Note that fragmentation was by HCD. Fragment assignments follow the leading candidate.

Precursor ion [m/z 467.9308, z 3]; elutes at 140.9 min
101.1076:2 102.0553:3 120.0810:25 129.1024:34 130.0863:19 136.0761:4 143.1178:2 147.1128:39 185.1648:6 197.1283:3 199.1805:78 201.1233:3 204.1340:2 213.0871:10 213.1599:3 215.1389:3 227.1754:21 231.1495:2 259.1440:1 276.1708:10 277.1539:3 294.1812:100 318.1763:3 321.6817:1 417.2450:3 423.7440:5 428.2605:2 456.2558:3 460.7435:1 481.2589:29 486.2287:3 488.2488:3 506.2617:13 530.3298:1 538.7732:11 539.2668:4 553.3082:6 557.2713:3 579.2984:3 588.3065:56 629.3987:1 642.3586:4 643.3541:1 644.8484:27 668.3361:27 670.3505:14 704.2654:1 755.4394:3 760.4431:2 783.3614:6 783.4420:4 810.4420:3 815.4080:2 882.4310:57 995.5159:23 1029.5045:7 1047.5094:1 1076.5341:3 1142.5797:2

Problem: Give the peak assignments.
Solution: y1 = 147.1128 | y2 = 294.1812 | y4 = 506.2617 | y7^2 = 423.7440 | y8^2 = 481.2589 | y9 = 1076.5341 | y9^2 = 538.7732 | y10^2 = 588.3065 | y11^2 = 644.8484 | b2 = 227.1754 | b7 = 783.4420 | y1-H2O = 129.1024 | y1-NH3 = 130.0863 | y2-H2O = 276.1708 | y2-NH3 = 277.1539 | y4-H2O = 488.2488 | y10-H2O^2 = 579.2984 | a2 = 199.1805 | a7 = 755.4394 | LV-CO internal = 185.1648 | PD internal = 213.0871 | LV internal = 213.1599 | DRAL internal = 456.2558 | VDDR internal = 486.2287 | imm(K) = 101.1076 | imm(F) = 120.0810

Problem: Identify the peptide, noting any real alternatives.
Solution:
* LLVDDRALPDFK	very high, 99%